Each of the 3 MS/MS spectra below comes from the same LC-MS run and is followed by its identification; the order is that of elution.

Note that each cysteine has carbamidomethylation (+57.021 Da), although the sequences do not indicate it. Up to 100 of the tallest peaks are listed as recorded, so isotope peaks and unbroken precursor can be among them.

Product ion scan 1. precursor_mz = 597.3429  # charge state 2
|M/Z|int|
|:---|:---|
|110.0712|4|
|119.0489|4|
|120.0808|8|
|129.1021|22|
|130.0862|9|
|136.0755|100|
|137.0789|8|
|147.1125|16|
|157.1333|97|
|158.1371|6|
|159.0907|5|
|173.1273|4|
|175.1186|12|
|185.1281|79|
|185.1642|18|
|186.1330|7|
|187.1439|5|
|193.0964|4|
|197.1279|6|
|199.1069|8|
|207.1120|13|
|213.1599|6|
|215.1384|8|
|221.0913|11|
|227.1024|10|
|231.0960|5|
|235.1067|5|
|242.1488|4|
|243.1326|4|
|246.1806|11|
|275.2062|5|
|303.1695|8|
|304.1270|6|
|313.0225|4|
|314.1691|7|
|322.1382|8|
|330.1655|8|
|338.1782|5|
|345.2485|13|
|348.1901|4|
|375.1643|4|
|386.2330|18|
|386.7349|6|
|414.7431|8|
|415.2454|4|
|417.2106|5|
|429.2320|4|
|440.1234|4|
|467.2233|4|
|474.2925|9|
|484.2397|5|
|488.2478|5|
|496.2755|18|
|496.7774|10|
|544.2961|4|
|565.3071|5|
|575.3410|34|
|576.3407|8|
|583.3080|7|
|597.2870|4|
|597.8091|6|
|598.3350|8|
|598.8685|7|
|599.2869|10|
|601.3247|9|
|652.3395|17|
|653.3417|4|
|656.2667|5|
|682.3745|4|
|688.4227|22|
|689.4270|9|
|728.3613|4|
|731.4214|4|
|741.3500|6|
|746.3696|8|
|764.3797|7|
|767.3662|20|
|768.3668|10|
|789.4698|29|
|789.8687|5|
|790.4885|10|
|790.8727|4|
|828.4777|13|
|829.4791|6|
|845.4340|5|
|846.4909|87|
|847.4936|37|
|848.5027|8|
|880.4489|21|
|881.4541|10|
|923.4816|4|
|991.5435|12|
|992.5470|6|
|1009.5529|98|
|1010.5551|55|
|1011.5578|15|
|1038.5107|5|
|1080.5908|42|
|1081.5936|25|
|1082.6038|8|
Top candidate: IAYGTITEVVK - confident, 99%
Precursor mass error: +0.8 ppm; Neutral mass: 1192.671 Da
Fragment ions:
129.10,y1-H2O
130.09,y1-NH3
136.08,imm(Y)
137.08,imm(Y) iso1
147.11,y1
157.13,a2
158.14,a2 iso1
185.13,b2
186.13,b2 iso1
187.14,internal TI-CO
193.10,internal YG-CO
197.13,internal TI-H2O
207.11,internal AY-CO
215.14,internal TI
221.09,internal YG
231.10,internal TE
235.11,internal AY
246.18,y2
304.13,internal YGT-H2O
322.14,internal YGT
330.17,internal TEV
345.25,y3
348.19,b3
386.23,y7-H2O(2+)
386.73,y7-H2O(2+) iso1
414.74,y8-H2O(2+)
415.25,y8-H2O(2+) iso1
429.23,internal TEVV
474.29,y4
488.25,b5-H2O
496.28,y9-H2O(2+)
496.78,y9-H2O(2+) iso1
575.34,y5
576.34,y5 iso1
688.42,y6
689.43,y6 iso1
789.47,y7
828.48,y8-H2O
829.48,y8-H2O iso1
846.49,y8
847.49,y8 iso1
848.50,y8 iso2
991.54,y9-H2O
992.55,y9-H2O iso1
1009.55,y9
1010.56,y9 iso1
1011.56,y9 iso2
1080.59,y10
1081.59,y10 iso1
1082.60,y10 iso2

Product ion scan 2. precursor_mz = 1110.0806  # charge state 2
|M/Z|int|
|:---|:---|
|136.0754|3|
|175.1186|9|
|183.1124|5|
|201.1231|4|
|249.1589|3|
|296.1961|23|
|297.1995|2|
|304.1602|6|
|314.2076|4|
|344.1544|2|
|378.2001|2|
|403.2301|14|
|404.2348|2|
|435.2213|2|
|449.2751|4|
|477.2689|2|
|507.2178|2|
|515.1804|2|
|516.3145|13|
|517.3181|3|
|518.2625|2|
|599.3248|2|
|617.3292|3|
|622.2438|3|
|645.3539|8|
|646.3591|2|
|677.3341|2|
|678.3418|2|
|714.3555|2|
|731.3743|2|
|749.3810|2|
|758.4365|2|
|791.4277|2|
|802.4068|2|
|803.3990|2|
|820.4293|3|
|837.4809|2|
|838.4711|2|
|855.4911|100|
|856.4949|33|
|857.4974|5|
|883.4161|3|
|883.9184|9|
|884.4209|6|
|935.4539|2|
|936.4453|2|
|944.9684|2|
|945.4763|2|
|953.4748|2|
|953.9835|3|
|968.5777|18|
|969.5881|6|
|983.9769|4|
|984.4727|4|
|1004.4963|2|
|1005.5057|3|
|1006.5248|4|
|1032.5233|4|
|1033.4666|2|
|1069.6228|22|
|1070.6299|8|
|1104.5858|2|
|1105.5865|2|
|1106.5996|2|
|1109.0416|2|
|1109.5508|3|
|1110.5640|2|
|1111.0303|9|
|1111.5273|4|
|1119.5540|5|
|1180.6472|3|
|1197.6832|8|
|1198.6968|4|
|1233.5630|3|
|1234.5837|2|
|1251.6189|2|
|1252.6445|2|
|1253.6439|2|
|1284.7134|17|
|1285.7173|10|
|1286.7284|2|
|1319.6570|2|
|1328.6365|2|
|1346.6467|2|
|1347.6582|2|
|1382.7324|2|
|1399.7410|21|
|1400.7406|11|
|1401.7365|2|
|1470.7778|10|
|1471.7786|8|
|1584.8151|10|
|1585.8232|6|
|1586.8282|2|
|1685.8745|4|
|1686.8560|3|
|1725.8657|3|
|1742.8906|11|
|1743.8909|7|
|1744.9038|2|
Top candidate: VTLYGTNADSQTLPLEIVER - confident, 99%
Precursor mass error: -0.7 ppm; Neutral mass: 2218.147 Da
Fragment ions:
136.08,imm(Y)
175.12,y1
183.11,b2-H2O
201.12,b2
296.20,b3-H2O
297.20,b3-H2O iso1
304.16,y2
314.21,b3
344.15,internal GTNA
378.20,internal TLY
403.23,y3
404.23,y3 iso1
435.22,internal TLYG
449.28,a4
477.27,b4
516.31,y4
517.32,y4 iso1
617.33,b6-H2O
645.35,y5
646.36,y5 iso1
731.37,b7-H2O
749.38,b7
758.44,y6
802.41,b8-H2O
803.40,b8-NH3
820.43,b8
837.48,y7-H2O
838.47,y7-NH3
855.49,y7
856.49,y7 iso1
857.50,y7 iso2
935.45,b9
944.97,y17-NH3(2+)
945.48,y17-NH3(2+) iso1
953.47,y17(2+)
953.98,y17(2+) iso1
968.58,y8
969.59,y8 iso1
1069.62,y9
1070.63,y9 iso1
1180.65,y10-NH3
1197.68,y10
1198.70,y10 iso1
1233.56,b12-H2O
1284.71,y11
1285.72,y11 iso1
1286.73,y11 iso2
1346.65,b13-H2O
1347.66,b13-H2O iso1
1399.74,y12
1400.74,y12 iso1
1401.74,y12 iso2
1470.78,y13
1471.78,y13 iso1
1584.82,y14
1585.82,y14 iso1
1586.83,y14 iso2
1685.87,y15
1725.87,y16-NH3
1742.89,y16
1743.89,y16 iso1
1744.90,y16 iso2

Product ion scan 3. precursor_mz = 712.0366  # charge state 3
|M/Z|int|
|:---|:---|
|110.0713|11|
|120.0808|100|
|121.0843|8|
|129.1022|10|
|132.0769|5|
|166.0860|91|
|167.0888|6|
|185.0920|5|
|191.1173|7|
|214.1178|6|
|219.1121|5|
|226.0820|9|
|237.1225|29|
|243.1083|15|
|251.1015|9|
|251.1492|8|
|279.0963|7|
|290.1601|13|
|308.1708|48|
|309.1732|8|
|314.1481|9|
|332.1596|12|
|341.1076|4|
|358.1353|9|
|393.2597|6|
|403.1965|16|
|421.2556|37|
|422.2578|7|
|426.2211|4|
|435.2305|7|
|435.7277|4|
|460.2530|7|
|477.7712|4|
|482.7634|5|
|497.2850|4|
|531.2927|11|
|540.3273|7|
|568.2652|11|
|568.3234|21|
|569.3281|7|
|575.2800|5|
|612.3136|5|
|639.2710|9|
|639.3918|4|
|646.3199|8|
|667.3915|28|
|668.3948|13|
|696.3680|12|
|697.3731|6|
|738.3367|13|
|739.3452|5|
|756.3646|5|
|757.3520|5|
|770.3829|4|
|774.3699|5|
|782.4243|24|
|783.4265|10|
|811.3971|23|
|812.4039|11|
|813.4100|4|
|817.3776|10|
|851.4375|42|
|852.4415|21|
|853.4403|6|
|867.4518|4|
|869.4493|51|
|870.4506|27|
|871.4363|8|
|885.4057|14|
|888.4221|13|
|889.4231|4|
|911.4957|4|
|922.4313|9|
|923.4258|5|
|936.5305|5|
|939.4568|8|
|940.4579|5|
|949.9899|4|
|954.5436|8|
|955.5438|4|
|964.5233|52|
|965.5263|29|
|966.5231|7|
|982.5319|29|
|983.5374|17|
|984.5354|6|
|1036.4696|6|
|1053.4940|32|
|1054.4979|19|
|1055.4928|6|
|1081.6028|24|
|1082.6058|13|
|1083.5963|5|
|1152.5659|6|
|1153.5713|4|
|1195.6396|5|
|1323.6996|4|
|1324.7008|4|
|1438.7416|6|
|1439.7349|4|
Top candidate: AVHLFVDSLVNQDKPSFAF - confident, 99%
Precursor mass error: -0.7 ppm; Neutral mass: 2133.088 Da
Fragment ions:
110.07,imm(H)
120.08,imm(F)
121.08,imm(F) iso1
166.09,y1
167.09,y1 iso1
185.09,internal PS
214.12,internal VN
219.11,y2-H2O
237.12,y2
243.11,internal NQ
251.15,internal HL
290.16,b3-H2O
308.17,b3
309.17,b3 iso1
314.15,internal PSF-H2O
332.16,internal PSF
358.14,internal NQD
393.26,a4
403.20,internal PSFA
421.26,b4
422.26,b4 iso1
426.22,b8-H2O(2+)
435.23,b8(2+)
435.73,b8(2+) iso1
460.25,internal KPSF
482.76,b9-H2O(2+)
497.29,internal VHLF
540.33,a5
568.32,b5
569.33,b5 iso1
639.39,a6
667.39,b6
668.39,b6 iso1
696.37,y6
697.37,y6 iso1
782.42,b7
783.43,b7 iso1
811.40,y7
812.40,y7 iso1
813.41,y7 iso2
851.44,b8-H2O
852.44,b8-H2O iso1
853.44,b8-H2O iso2
867.45,b16-NH3(2+)
869.45,b8
870.45,b8 iso1
922.43,y8-NH3
939.46,y8
940.46,y8 iso1
954.54,a9
955.54,a9 iso1
964.52,b9-H2O
965.53,b9-H2O iso1
966.52,b9-H2O iso2
982.53,b9
983.54,b9 iso1
984.54,b9 iso2
1036.47,y9-NH3
1053.49,y9
1054.50,y9 iso1
1055.49,y9 iso2
1081.60,b10
1082.61,b10 iso1
1152.57,y10
1153.57,y10 iso1
1195.64,b11
1323.70,b12
1324.70,b12 iso1
1438.74,b13
1439.73,b13 iso1

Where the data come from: Sample from Homo sapiens. Precursors were fragmented using HCD.